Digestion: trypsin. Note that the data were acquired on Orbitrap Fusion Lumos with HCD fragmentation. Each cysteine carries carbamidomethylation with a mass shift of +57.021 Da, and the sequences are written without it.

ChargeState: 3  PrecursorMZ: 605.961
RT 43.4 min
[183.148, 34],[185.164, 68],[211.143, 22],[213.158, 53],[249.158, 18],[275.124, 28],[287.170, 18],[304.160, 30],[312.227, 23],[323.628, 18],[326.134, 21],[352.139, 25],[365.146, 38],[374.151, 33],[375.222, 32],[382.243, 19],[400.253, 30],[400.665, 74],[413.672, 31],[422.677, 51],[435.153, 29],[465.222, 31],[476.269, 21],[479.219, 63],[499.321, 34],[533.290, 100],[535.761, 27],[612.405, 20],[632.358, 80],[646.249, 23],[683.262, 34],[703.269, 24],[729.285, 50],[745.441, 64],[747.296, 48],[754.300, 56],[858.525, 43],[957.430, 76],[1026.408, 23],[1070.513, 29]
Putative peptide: IVVIYTTGSQATM(+31.99)DER
Posterior probability: 40%
Precursor neutral mass: 1814.861 Da
Identified fragments: 185.164 -> a2; 213.158 -> b2; 304.160 -> y2; 312.227 -> b3; 683.262 -> y5; 754.300 -> y6; 1026.408 -> y9